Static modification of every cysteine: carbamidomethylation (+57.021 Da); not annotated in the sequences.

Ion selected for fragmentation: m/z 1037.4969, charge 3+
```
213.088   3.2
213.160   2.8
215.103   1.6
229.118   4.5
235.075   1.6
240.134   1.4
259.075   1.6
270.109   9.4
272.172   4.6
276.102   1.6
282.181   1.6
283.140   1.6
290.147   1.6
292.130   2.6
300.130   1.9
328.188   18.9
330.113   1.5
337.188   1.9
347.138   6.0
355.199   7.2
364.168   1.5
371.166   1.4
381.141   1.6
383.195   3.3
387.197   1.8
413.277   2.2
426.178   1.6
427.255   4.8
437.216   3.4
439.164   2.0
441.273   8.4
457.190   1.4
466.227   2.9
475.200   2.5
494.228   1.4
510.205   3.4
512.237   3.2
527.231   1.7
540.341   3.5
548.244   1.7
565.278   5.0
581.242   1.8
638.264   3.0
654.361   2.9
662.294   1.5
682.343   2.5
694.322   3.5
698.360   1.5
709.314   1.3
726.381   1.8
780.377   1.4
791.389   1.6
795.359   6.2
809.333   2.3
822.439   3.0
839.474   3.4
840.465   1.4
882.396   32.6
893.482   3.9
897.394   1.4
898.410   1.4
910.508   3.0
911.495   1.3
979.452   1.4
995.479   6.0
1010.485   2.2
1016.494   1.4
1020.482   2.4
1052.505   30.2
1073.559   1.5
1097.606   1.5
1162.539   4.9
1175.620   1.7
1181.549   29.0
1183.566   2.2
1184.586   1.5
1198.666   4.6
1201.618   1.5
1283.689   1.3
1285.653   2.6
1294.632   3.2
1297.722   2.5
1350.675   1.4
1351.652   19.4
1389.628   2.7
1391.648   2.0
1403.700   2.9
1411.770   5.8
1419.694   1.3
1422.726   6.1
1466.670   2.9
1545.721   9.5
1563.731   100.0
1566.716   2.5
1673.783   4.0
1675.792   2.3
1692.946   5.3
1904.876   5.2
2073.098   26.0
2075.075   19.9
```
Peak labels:
290.147 y2
437.216 y3
565.278 y4
283.140 y4^2+
694.322 y5
795.359 y6
882.396 y7
995.479 y8
1052.505 y9
1181.549 y10
1294.632 y11
1351.652 y12
1466.670 y13
1563.731 y14
229.118 b2
328.188 b3
441.273 b4
540.341 b5
839.474 b8
910.508 b9
1073.559 b10
1201.618 b11
1419.694 b13
548.244 y4-17
1545.721 y14-18
1673.783 y15-18
822.439 b8-17
893.482 b9-17
1184.586 b11-17
413.277 a4
213.088 int PD
213.160 int VL
215.103 int DV
270.109 int PDG
276.102 int QM[+15.9949]
292.130 int YQ
300.130 int NNA
347.138 int QM[+15.9949]A
371.166 int NNAA
383.195 int PDGI
427.255 int DVLV
439.164 int YQM[+15.9949]
475.200 int QM[+15.9949]AQ
510.205 int AYQM[+15.9949]
512.237 int PDGIE
Peptide call: IDVLVNNAAYQM[+15.9949]AQPDGIEGISTEQFDR 99%
Modified residues: oxidation on M12
Elemental formula: C133H208N36O48S
Monoisotopic mass: 3109.4662 Da
Mass error: +0.8 ppm
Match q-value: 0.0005
Protein match: Oxidoreductase YghA (yghA, A0ABY3ZC41)
Position in protein: 131-158
Taxon: Streptomyces rimosus
Neutral mass: 3109.469 Da
Order not fixed by the main ion series: I1-D2, N6-A8, M12-A13, D27-R28

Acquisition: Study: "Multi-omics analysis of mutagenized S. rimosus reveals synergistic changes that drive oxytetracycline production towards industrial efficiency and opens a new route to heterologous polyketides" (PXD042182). The origin of the sample is Streptomyces rimosus subsp. rimosus. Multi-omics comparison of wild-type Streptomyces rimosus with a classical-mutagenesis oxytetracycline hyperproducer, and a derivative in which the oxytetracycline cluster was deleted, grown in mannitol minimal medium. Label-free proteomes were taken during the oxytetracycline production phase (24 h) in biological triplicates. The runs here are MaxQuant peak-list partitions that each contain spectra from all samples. Conditions of this sample: material: cells. The digestion used trypsin. Data were collected on Q Exactive HF. These are deconvoluted peaks, so an ion of higher charge, the precursor included, can appear at its 1+ m/z.